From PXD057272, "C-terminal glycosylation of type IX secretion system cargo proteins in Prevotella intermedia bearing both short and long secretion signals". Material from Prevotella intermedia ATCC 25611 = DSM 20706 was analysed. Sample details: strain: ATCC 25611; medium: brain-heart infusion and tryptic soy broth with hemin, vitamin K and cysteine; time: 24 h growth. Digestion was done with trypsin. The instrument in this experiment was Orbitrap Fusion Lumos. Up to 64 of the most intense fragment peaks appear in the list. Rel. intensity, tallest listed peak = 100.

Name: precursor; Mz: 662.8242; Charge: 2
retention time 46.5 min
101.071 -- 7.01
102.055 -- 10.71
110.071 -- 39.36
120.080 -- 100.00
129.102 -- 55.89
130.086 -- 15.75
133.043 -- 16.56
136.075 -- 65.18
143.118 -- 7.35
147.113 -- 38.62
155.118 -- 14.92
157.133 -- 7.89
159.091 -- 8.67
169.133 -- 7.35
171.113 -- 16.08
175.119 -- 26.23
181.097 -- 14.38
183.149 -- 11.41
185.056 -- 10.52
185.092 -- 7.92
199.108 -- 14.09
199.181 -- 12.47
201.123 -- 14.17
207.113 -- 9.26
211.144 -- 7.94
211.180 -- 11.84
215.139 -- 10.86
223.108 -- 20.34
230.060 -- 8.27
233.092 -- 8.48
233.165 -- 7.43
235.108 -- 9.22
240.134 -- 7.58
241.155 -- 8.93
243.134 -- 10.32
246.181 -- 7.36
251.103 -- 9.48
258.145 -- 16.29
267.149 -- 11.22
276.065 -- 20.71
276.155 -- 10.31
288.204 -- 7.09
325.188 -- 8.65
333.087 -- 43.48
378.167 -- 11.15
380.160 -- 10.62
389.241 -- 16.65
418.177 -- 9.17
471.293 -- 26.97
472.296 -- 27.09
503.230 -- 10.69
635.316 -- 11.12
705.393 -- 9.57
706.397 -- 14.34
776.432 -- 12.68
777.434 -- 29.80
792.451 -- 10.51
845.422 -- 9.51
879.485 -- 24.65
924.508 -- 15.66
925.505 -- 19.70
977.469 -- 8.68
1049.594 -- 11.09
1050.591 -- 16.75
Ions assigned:
y(1)	147.113
y(2)	276.155
y(3)	389.241
y(6)	792.451
y(7)	879.485
y(9)	1049.594
b(2)	276.065
b(3)	333.087
y(1)-H2O	129.102
y(1)-NH3	130.086
y(2)-H2O	258.145
a(1)	133.043
int SFE(me)	378.167
imm(E)	102.055
imm(F)	120.080
Potential peptides:
1. C(cam)DGLSFE(me)ILEK [probable]
Calculated mass: 1323.6381 Da
Error: -3.2 ppm
Bonds covered: 7 of 10
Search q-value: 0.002
Protein: Polyribonucleotide nucleotidyltransferase (pnp, A0A2G9IGZ6)
Protein's organism: Prevotella intermedia
Stretches of unproven order: C1-D2, F6-I8